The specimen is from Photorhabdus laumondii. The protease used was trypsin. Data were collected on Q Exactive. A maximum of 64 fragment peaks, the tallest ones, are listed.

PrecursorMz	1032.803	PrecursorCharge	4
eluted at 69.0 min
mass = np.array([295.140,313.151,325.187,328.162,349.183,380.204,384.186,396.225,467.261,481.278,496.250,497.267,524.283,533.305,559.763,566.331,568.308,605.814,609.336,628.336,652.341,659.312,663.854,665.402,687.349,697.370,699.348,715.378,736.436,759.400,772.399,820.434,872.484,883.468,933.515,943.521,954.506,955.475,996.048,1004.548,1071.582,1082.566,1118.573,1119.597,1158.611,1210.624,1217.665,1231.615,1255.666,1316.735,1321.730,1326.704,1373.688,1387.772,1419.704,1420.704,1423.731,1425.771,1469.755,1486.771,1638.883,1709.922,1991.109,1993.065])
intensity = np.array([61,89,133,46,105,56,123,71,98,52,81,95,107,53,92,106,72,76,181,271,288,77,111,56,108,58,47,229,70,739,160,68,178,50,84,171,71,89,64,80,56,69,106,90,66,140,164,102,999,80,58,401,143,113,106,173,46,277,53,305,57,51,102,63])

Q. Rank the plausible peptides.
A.
* ALAPQSFPAAQQYIPVQAQQPALANVVAPSQALPEAISSR (99%)

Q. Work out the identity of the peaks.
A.
mz,ion
295.14,int(PQS-H2O)
313.15,int(PQS)
325.19,int(PVQ)
328.16,int(AQQ)
349.18,y3+
380.20,y7++
384.19,int(APQS)
396.23,int(PVQA)
467.26,int(PALAN)
481.28,b5+
496.25,int(PAAQQ)
497.27,int(PSQAL)
524.28,int(PVQAQ)
533.31,y5+
566.33,int(PALANV)
568.31,b6+
628.34,y12++
652.34,int(PVQAQQ)
659.31,int(PAAQQY)
663.85,y13++
697.37,b7-H2O+
715.38,b7+
759.40,y7+
872.48,y8+
883.47,b9+
943.52,y9+
954.51,b10+
996.05,y20++
1071.58,y10+
1082.57,b11+
1158.61,y11+
1210.62,b12+
1255.67,y12+
1326.70,y13+
1373.69,b13+
1425.77,y14+
1469.76,b14-NH3+
1486.77,b14+
1638.88,y16+
1709.92,y17+
1991.11,y20+

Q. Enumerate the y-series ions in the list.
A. y3, y5, y7, y8, y9, y10, y11, y12, y13, y14, y16, y17 and y20.

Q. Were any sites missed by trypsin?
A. Missed sites: 0.